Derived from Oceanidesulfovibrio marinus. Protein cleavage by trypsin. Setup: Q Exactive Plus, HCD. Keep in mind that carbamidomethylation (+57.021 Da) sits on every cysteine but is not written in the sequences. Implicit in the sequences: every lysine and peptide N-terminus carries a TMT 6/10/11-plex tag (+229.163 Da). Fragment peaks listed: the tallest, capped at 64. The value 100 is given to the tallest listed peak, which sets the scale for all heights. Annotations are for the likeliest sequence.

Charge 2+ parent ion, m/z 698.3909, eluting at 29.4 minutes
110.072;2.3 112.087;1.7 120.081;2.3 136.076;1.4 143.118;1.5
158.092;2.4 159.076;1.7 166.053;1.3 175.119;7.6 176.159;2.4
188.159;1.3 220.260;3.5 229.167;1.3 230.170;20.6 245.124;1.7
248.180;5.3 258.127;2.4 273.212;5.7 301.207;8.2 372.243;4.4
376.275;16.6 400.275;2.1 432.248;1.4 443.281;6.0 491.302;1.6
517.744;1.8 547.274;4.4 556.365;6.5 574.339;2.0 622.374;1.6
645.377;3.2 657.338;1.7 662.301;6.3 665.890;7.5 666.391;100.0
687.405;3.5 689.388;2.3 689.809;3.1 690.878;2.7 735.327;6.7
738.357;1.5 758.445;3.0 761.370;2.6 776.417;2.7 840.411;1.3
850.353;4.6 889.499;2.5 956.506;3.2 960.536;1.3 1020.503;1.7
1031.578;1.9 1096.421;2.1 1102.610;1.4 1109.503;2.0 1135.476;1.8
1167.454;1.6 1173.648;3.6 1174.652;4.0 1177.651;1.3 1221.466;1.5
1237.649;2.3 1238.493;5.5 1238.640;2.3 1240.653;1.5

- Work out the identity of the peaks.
  376.275 = y1 +K | 491.302 = y2 +D | 840.411 = y5 +MAM[Oxidation] | 301.207 = b1 +A | 372.243 = b2 +A | 443.281 = b3 +A | 556.365 = b4 +L | 687.405 = b5 +M | 758.445 = b6 +A | 1020.503 = b8 +M[Oxidation]D | 574.339 = y3-64 | 645.377 = y4-64 | 776.417 = y5-64 | 889.499 = y6-64 | 960.536 = y7-64 | 1031.578 = y8-64 | 956.506 = b8-64 | 273.212 = a1 | 666.391 = prec-64^2+ | 689.388 = prec-18^2+ | 230.170 = tag ion

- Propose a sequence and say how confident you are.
  AAALMAM[Oxidation]DK 99%

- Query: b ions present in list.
  b1, b2, b3, b4, b5, b6 and b8.

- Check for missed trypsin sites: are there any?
  There are none.

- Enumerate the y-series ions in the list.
  y1, y2 and y5.

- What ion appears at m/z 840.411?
  m/z 840.411 is identified as y5, representing the last 5 residues (MAMDK), charge 1+.